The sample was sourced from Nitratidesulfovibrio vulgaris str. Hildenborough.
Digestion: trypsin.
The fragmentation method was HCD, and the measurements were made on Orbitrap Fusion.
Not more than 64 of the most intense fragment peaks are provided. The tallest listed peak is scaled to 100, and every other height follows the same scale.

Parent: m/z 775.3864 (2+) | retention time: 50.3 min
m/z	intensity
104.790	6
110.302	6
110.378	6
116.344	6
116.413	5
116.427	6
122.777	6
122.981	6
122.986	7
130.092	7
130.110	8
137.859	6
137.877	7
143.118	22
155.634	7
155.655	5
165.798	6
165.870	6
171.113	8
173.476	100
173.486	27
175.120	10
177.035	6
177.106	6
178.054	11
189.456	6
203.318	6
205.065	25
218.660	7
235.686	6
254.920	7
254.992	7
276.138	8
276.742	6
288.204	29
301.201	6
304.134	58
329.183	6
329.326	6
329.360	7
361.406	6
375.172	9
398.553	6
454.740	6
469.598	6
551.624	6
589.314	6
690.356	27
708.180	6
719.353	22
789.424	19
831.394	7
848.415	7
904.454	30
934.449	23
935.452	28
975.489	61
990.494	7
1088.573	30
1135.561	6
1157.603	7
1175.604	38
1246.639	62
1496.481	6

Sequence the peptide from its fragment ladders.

The precursor m/z of 775.3864 at charge 2+ translates to a neutral mass of 1548.758 Da.

The y-ion series, read from the C-terminus, with a start of 19.018 (water plus a proton):
y1 175.120: +156.102 = R
y 589.314: +414.194 = an unassigned stretch
y 690.356: +101.042 = T
y 789.424: +99.068 = V
y 904.454: +115.030 = D
y 975.489: +71.035 = A
y 1088.573: +113.084 = L/I
y 1175.604: +87.031 = S
y 1246.639: +71.035 = A
From the final y ion to the full peptide (MH+): 303.13 = a gap (could be M(+15.99) + R, in either order)

b-ion series, N-terminus onward, starting at 1.007 (a proton):
b2 205.065: +204.058 = a gap (could be G + M(+15.99), in either order)
b3 304.134: +99.069 = V
b4 375.172: +71.038 = A

That gives <gap 204.058>VASLADVT<gap 414.194>R; these steps do not settle the rest. Each L may be isoleucine.

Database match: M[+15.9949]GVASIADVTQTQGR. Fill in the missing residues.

M[+15.9949]G accounts for the 204.058 gap (calc. 204.057).
QTQG accounts for the 414.194 gap (calc. 414.186).
The whole peptide comes to 1548.757 Da, against 1548.758 measured.

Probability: 99%
Interpreted peaks:
int(VA-28) 143.118
int(VA) 171.113
y_1 175.120
b_2 205.065
a_3 276.138
b_3 304.134
int(VTQ) 329.183
b_4 375.172
y_5 589.314
y_6 690.356
y_7 789.424
y_8 904.454
y_9 975.489
y_10 1088.573
y_11-18 1157.603
y_11 1175.604
y_12 1246.639